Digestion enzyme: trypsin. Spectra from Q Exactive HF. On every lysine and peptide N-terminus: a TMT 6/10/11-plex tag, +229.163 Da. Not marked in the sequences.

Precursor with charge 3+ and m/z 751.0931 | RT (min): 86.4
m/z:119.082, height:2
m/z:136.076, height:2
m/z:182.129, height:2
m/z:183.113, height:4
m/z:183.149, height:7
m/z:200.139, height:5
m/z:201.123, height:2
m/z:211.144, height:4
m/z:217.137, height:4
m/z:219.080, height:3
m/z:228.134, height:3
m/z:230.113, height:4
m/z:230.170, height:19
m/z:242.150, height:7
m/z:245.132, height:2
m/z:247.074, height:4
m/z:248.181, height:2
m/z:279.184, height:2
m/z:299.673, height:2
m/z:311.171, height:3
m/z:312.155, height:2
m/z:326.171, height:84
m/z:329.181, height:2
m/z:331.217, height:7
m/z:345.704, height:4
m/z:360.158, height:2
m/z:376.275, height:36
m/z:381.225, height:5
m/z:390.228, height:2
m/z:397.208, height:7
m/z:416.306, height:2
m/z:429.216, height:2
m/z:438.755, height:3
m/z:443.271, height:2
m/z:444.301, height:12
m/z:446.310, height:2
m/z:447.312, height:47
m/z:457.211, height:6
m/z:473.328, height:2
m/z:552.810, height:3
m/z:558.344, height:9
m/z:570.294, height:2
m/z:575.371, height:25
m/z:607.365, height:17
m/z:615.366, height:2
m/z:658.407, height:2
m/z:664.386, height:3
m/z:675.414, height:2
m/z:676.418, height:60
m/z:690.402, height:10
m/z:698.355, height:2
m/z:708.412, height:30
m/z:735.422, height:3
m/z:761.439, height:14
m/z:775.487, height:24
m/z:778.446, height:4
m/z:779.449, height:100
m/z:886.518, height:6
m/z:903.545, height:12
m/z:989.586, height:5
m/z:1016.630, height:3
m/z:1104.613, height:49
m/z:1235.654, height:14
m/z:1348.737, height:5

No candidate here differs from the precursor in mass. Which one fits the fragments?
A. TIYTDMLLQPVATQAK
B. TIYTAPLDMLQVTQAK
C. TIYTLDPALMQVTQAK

Option: B; peptide: TIYTAPLDMLQVTQAK. Compare the matched b and y ions: 8 for A, 16 for B and 12 for C.

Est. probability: 0.99
What each peak is: 136.076 imm. Y | 183.113 int(VT-H2O) | 183.149 int(PL-CO) | 200.139 int(QV-CO) | 201.123 int(VT) | 211.144 int(PL) | 217.137 int(ML-CO) | 219.080 int(DM-CO) | 228.134 int(QV) | 230.113 int(TQ) | 230.170 whole tag | 242.150 int(LQ) | 245.132 int(ML) | 247.074 int(DM) | 311.171 int(QVT-H2O) | 326.171 int(PLD) | 329.181 int(QVT) | 331.217 b1+ | 360.158 int(LDM) | 376.275 y1+ | 397.208 int(APLD) | 416.306 a2+ | 443.271 y6-H2O++ | 444.301 b2+ | 447.312 y2+ | 457.211 int(PLDM) | 558.344 y3-NH3+ | 570.294 int(PLDML) | 575.371 y3+ | 607.365 b3+ | 658.407 y4-H2O+ | 676.418 y4+ | 690.402 b4-H2O+ | 698.355 int(PLDMLQ) | 708.412 b4+ | 761.439 b5-H2O+ | 775.487 y5+ | 779.449 b5+ | 886.518 y6-NH3+ | 903.545 y6+ | 989.586 b7+ | 1016.630 y7+ | 1104.613 b8+ | 1235.654 b9+ | 1348.737 b10+